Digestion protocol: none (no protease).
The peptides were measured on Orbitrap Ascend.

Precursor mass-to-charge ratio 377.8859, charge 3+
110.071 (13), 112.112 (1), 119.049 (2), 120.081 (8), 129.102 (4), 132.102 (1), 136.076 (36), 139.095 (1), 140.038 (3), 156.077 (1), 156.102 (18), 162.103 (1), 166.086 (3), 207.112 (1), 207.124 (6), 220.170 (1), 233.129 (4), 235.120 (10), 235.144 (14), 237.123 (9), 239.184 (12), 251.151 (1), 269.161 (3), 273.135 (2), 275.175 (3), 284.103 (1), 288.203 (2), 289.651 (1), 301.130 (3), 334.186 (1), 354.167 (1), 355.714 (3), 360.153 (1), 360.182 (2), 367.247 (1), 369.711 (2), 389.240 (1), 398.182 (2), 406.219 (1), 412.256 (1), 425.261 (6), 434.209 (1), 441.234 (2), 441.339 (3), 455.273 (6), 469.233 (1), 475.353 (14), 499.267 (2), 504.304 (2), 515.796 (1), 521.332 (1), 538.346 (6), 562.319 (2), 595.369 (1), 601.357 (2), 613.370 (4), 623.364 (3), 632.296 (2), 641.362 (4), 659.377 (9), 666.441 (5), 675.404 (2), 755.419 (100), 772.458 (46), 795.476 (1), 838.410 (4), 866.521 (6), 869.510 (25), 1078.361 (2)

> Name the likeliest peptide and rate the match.
  VYPPIRHHL: secure

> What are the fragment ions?
imm H = 110.07, y1+ = 132.10, imm Y = 136.08, a2+ = 235.14, y2-H2O+ = 251.15, y2+ = 269.16, PIR internal = 367.25, y3+ = 406.22, PIRH internal = 504.30, y4+ = 562.32, PPIRH internal = 601.36, PIRHH internal = 641.36, y5+ = 675.40, y6+ = 772.46, y7+ = 869.51